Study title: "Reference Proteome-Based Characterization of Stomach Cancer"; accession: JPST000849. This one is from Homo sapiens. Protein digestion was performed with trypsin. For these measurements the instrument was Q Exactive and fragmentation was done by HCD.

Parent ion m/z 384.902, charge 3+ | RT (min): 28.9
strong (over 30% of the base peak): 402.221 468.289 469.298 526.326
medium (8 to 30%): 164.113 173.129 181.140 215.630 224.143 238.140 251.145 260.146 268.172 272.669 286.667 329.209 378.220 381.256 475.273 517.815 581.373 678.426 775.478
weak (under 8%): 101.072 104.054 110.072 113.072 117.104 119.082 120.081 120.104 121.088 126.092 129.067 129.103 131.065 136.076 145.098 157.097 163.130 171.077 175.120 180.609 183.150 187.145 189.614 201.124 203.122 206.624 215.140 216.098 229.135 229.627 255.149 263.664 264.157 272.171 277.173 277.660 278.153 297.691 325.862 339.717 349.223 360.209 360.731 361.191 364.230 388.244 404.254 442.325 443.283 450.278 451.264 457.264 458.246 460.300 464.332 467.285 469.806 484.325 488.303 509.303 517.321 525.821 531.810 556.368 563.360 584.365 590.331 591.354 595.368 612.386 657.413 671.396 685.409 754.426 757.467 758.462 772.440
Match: TNR[+6.0201]PPLSLSR[+6.0201]
Chance of being right: 99%
Modifications: a heavy SILAC label on R3 and a heavy SILAC label on R10
Theoretical neutral mass: 1151.6814 Da
Intensity explained: 59%
Backbone bonds with an ion: 9 of 9
Protein's organism: Homo sapiens
Precursor neutral mass: 1151.684 Da
Stretches of unproven order: none
Interpreted peaks: 468.289: y4; 526.326: y9^2; 378.220: b3; 181.140: y1; 268.172: y2; 381.256: y3; 581.373: y5; 251.145: y2-NH3; 173.129: internal LS-CO; 238.140: b4^2; 775.478: y7; 475.273: b4; 286.667: b5^2; 517.815: y9-NH3^2; 678.426: y6; 164.113: y1-NH3; 458.246: b4-NH3; 277.173: internal NR[+6.0201]; 360.209: b3-H2O; 189.614: b3^2; 450.278: y4-H2O; 201.124: internal LS; 517.321: y9-H2O^2; 388.244: y7^2; 216.098: b2; 229.627: b4-NH3^2; 657.413: a6; 278.153: b5-NH3^2; 361.191: b3-NH3; 163.130: y1-H2O; 451.264: y4-NH3; 457.264: b4-H2O; 685.409: b6; 364.230: y3-NH3; 563.360: y5-H2O; 460.300: y8-H2O^2; 229.135: b4-H2O^2; 277.660: b5-H2O^2; 339.717: y6^2; 757.467: y7-H2O; 772.440: b7; 180.609: b3-H2O^2; 754.426: b7-H2O